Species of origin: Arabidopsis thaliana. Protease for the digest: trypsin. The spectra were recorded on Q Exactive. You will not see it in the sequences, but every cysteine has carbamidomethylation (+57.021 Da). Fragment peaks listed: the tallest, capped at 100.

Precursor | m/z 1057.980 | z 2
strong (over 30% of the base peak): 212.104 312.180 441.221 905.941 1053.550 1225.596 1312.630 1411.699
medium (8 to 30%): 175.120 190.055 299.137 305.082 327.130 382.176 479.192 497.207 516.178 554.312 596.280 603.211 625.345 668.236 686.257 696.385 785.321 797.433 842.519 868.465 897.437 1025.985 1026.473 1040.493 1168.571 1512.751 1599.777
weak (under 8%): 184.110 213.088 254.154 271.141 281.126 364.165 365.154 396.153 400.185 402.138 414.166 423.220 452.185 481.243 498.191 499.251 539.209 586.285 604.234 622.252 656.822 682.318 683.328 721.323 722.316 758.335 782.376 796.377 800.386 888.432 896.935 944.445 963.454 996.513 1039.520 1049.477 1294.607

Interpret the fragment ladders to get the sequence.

Precursor at m/z 1057.980 and 2+, hence neutral mass 2113.945 Da.

y ladder, read from the C-terminal end, beginning with water plus a proton (19.018):
y1 175.120: +156.102 = R
y2 312.180: +137.060 = H
y3 441.221: +129.041 = E
y4 554.312: +113.091 = L/I
y5 625.345: +71.033 = A
y6 696.385: +71.040 = A
y7 797.433: +101.048 = T
y8 868.465: +71.032 = A
y10 1053.550: +185.085 = maybe A + N, or G + Q; order not shown
y11 1168.571: +115.021 = D
y12 1225.596: +57.025 = G
y13 1312.630: +87.034 = S
y14 1411.699: +99.069 = V
y15 1512.751: +101.052 = T
y16 1599.777: +87.026 = S
MH+ minus the last y ion: 515.18 = an unread stretch

Take a proton (1.007) as the start and read the b series from the N-terminus:
b1 190.055: +189.048 = M(+15.99) with the terminal +42.01
b2 305.082: +115.027 = D
b3 402.138: +97.056 = P
b4 516.178: +114.040 = N
b5 603.211: +87.033 = S

Combined: [Acetyl]-M[Oxidation]DPNSTVSGD<gap 185.085>ATAALEHR. These steps give only the mass of each gap. Each L may be isoleucine.

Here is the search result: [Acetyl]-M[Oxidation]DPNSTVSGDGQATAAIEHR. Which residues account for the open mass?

- GQ: calculated 185.080, observed 185.085
Total: 2113.933 Da calculated, 2113.945 Da from the precursor.

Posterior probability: 99%
Interpreted peaks:
175.120	y1+
184.110	int PN-CO
190.055	b1+
212.104	int PN
213.088	int DP
281.126	int PNS-H2O
299.137	int PNS
305.082	b2+
312.180	y2+
327.130	int DPN
400.185	int PNST
402.138	b3+
414.166	int DPNS
441.221	y3+
499.251	int PNSTV
516.178	b4+
539.209	b5-CH4SO+
554.312	y4+
586.285	int PNSTVS
603.211	b5+
625.345	y5+
656.822	y13++
686.257	b6-H2O+
696.385	y6+
785.321	b7-H2O+
797.433	y7+
800.386	y16++
868.465	y8+
896.935	y18-H2O++
897.437	y18-NH3++
905.941	y18++
963.454	y19++
1025.985	precursor-CH4SO++
1049.477	precursor-NH3++
1053.550	y10+
1168.571	y11+
1225.596	y12+
1294.607	y13-H2O+
1312.630	y13+
1411.699	y14+
1512.751	y15+
1599.777	y16+